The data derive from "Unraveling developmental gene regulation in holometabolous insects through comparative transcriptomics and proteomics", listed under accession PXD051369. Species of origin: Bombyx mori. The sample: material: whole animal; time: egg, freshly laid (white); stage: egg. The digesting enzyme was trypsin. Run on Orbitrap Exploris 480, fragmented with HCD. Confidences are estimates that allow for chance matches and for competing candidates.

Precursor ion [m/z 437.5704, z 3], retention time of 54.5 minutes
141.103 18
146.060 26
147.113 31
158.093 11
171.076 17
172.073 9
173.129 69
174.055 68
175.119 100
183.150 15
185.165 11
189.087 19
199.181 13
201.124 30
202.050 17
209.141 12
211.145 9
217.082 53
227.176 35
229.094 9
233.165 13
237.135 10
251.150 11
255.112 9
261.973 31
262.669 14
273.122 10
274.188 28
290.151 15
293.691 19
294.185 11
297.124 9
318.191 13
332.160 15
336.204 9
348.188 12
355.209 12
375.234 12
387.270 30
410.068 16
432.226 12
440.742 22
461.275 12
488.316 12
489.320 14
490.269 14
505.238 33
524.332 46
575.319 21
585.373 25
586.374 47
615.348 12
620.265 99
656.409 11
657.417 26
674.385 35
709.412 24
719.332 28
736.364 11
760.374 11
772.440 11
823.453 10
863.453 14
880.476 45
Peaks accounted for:
175.119 → y1 +R
274.188 → y2 +V
387.270 → y3 +I
524.332 → y4 +H
262.669 → y4(2+)
709.412 → y6 +GQ
355.209 → y6(2+)
823.453 → y7 +N
880.476 → y8 +G
440.742 → y8(2+)
332.160 → b2 +LW[Dioxidation]
158.093 → y1-NH3
863.453 → y8-NH3
432.226 → y8-NH3(2+)
229.094 → int(GNG)
Peptide call: LW[Dioxidation]VGNGQHIVR (probable, 90%)
PTMs: dioxidation on W2
Elemental formula: C58H91N19O16
Monoisotopic mass: 1309.6891 Da
Precursor error: +0.2 ppm
Precursor neutral mass: 1309.689 Da
Stretches of unproven order: L1-W2, G6-Q7